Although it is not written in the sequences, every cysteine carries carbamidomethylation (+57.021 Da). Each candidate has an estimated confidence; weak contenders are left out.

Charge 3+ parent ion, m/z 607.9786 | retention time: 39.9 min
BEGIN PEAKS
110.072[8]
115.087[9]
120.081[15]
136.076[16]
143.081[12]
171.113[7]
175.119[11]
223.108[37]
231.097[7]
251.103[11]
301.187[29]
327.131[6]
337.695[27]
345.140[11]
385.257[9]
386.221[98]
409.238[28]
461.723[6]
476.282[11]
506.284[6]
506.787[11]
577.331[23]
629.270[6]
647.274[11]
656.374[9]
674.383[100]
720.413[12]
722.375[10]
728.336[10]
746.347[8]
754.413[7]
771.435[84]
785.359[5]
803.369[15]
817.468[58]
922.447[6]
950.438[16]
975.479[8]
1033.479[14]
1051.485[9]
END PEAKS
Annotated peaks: 674.383 y_6+ | 386.221 y_7++ | 771.435 y_7+ | 223.108 a_2+ | 337.695 y_6++ | 577.331 y_5+ | 136.076 imm Y | 950.438 b_9+ | 803.369 b_8+ | 120.081 imm F | 1033.479 b_10-H2O+ | 251.103 b_2+ | 175.119 y_1+ | 476.282 y_4+ | 647.274 b_6+ | 728.336 b_7-H2O+ | 1051.485 b_10+ | 656.374 y_6-H2O+ | 746.347 b_7+ | 110.072 imm H | 754.413 y_7-NH3+ | 922.447 a_9+ | 629.270 b_6-H2O+ | 785.359 b_8-H2O+
Leading candidate: SYASHTVGFTPPTSLTR (prob. 99%)
Mass error: +4.5 ppm | Backbone bonds with an ion: 10 of 16 | Protein's organism: Homo sapiens

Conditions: Organism: Homo sapiens. Fragmentation: HCD.